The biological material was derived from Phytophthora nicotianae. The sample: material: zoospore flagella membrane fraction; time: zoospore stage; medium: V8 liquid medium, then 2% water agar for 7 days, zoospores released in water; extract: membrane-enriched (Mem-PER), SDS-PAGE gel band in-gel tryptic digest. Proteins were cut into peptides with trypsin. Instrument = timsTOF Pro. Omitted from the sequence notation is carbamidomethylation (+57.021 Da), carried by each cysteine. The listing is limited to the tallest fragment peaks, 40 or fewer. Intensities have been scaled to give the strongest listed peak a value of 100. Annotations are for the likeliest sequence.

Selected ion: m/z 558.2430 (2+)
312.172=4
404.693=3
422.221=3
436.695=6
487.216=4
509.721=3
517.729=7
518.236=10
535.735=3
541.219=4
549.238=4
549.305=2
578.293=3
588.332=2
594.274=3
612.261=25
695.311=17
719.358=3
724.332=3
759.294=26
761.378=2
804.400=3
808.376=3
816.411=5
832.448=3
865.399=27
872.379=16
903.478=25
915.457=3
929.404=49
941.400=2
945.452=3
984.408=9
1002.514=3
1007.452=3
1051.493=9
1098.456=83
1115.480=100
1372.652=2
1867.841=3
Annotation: 612.261 y4, 759.294 y5, 872.379 y6, 436.695 y6 2+, 929.404 y7, 404.693 y6-CH4SO 2+, 549.238 prec-H2O 2+, 1115.480 prec
ID: WGLM[Oxidation]CYNR - very high, 99%
Modified residues: oxidation on M4; Elemental formula: C48H70N14O13S2; Theoretical neutral mass: 1114.4688 Da; Precursor error: +2.4 ppm; Share of listed intensity explained: 47%; Precursor neutral mass: 1114.471 Da